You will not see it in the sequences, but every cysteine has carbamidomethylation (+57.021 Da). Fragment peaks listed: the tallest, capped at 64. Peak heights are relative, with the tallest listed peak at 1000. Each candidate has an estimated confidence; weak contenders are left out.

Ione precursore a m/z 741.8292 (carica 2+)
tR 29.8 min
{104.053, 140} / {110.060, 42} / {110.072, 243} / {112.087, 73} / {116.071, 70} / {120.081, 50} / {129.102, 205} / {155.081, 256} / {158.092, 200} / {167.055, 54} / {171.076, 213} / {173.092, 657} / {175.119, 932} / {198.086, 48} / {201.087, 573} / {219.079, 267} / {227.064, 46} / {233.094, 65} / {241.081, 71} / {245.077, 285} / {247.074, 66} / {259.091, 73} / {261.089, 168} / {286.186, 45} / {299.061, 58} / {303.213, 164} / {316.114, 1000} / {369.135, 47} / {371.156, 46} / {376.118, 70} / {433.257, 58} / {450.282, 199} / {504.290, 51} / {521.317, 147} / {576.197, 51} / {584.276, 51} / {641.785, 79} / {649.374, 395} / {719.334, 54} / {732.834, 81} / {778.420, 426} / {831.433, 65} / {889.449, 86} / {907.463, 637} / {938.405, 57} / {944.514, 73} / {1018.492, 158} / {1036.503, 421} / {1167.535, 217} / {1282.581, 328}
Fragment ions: 104.053 -> imm M, 112.087 -> imm R-NH3, 120.081 -> imm F, 158.092 -> y1-NH3, 173.092 -> a2, 175.119 -> y1, 201.087 -> b2, 219.079 -> internal DM-CO, 227.064 -> internal ED-H2O, 233.094 -> internal ME-CO, 241.081 -> internal EE-H2O, 245.077 -> internal ED, 247.074 -> internal DM, 259.091 -> internal EE, 261.089 -> internal ME, 286.186 -> y2-NH3, 303.213 -> y2, 316.114 -> b3, 376.118 -> internal EDM, 433.257 -> y3-NH3, 450.282 -> y3, 504.290 -> y4-NH3, 521.317 -> y4, 576.197 -> b5, 584.276 -> y9²⁺, 641.785 -> y10²⁺, 649.374 -> y5, 778.420 -> y6, 889.449 -> y7-H2O, 907.463 -> y7, 1018.492 -> y8-H2O, 1036.503 -> y8, 1167.535 -> y9, 1282.581 -> y10
Peptide matches:
1. AEDMEEEQAFKR	almost certain
Modifications: none | Error: -1.2 ppm | Matched intensity: 84% | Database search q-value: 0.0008 | Protein: Heterogeneous nuclear ribonucleoprotein K (HNRNPK, P61978) | Measured neutral mass: 1481.644 Da | Order not shown by the fragments: A1-E2

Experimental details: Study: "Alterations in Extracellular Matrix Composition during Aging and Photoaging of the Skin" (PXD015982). The biological source of the sample is Homo sapiens. Sample details: material: skin, forearm (sun-exposed); extract: cellular fraction (NaCl/CHAPS). Digestion of the proteins employed trypsin. Data were collected on LTQ Orbitrap Velos.